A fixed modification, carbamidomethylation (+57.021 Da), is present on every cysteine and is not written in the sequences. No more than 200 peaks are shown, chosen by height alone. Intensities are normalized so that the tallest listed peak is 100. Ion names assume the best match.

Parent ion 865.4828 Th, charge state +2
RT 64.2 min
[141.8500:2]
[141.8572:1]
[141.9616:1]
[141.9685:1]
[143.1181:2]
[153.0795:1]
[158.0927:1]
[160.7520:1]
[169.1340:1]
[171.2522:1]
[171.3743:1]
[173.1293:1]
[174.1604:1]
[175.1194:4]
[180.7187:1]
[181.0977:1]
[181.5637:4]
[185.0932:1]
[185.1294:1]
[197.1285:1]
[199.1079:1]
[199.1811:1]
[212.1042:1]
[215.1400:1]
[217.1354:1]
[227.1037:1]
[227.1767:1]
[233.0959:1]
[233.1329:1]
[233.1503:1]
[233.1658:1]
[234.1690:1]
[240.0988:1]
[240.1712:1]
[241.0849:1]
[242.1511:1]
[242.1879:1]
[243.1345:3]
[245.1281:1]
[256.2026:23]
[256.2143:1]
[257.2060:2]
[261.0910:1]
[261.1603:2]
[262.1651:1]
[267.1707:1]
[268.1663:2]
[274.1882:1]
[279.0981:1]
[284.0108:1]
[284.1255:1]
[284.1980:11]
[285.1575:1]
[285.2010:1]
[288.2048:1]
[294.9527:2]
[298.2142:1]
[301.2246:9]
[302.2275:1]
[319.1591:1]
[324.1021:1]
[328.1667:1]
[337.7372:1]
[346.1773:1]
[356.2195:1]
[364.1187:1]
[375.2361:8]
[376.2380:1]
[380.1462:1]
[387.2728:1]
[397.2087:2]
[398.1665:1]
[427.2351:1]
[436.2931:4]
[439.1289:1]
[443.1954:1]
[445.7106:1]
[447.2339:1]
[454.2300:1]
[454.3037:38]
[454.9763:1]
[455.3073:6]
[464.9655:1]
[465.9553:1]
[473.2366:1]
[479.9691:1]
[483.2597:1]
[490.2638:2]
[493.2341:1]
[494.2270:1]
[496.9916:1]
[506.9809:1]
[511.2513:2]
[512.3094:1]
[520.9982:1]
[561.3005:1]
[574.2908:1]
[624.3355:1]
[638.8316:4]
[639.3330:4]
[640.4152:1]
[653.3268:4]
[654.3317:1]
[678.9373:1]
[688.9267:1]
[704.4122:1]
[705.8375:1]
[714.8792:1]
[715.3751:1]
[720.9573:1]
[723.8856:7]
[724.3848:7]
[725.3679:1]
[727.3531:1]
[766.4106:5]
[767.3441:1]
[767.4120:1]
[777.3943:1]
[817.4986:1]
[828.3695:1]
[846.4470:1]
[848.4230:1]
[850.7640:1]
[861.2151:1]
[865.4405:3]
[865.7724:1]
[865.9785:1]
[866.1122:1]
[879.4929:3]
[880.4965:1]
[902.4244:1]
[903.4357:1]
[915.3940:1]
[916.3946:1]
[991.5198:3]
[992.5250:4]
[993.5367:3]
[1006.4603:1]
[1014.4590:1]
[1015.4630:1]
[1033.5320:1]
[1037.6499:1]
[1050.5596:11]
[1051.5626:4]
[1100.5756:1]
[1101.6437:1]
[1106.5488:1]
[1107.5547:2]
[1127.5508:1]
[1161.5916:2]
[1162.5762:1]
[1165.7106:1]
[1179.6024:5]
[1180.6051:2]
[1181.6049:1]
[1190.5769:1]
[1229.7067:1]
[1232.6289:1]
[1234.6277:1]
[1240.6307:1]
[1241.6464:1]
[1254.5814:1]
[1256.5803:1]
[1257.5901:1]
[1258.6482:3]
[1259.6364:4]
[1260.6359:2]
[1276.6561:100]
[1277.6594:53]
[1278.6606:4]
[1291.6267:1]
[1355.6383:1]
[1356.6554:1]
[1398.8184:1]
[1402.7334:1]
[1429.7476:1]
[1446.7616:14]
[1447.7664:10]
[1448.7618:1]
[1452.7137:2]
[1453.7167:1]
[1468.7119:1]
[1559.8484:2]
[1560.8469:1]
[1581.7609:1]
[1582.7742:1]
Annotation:
mz,ion
175.1194,y1 +R
274.1882,y2 +V
375.2361,y3 +T
490.2638,y4 +D
653.3268,y5 +Y
766.4106,y6 +L
879.4929,y7 +L
1050.5596,y9 +GN
1179.6024,y10 +E
1276.6561,y11 +P
638.8316,y11(2+)
1446.7616,y12 +K[+42.0106]
723.8856,y12(2+)
1559.8484,y13 +L
284.1980,b2 +K[+42.0106]L
454.3037,b3 +K[+42.0106]
158.0927,y1-NH3
473.2366,y4-NH3
1033.5320,y9-NH3
1161.5916,y10-H2O
1162.5762,y10-NH3
1258.6482,y11-H2O
1259.6364,y11-NH3
1429.7476,y12-NH3
714.8792,y12-H2O(2+)
715.3751,y12-NH3(2+)
267.1707,b2-NH3
436.2931,b3-H2O
143.1181,a1
256.2026,a2
199.1079,int PE-CO
199.1811,int LL-CO
227.1037,int PE
227.1767,int LL
240.1712,int K[+42.0106]P-CO
268.1663,int K[+42.0106]P
279.0981,int YD
284.1255,int PEG
285.1575,int GNL
380.1462,int YDT
397.2087,int K[+42.0106]PE
398.1665,int PEGN
454.2300,int K[+42.0106]PEG
493.2341,int LYDT
511.2513,int PEGNL
624.3355,int PEGNLL
257.2060,a2 M+1
285.2010,b2 M+1
376.2380,y3 M+1
455.3073,b3 M+1
639.3330,y11(2+) M+1
654.3317,y5 M+1
724.3848,y12(2+) M+1
767.4120,y6 M+1
880.4965,y7 M+1
1051.5626,y9 M+1
1180.6051,y10 M+1
1181.6049,y10 M+2
1260.6359,y11-NH3 M+1
1277.6594,y11 M+1
1278.6606,y11 M+2
1447.7664,y12 M+1
1448.7618,y12 M+2
1560.8469,y13 M+1
Best match: K[+42.0106]LK[+42.0106]PEGNLLYDTVR 0.90
Elemental formula: C78H128N20O24; Calculated mass: 1728.9410 Da; Matched intensity: 77%; Backbone bonds with an ion: 12 of 13; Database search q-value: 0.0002; Species: Saccharomyces cerevisiae; Neutral mass: 1728.951 Da; Stretches of unproven order: G6-N7

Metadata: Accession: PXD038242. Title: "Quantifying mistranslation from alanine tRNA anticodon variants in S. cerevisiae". Organism of origin: Saccharomyces cerevisiae. The sample: material: cells; medium: medium lacking leucine and uracil. The digesting enzyme was trypsin. Peptides were fragmented with HCD and the spectra were recorded on Orbitrap Eclipse.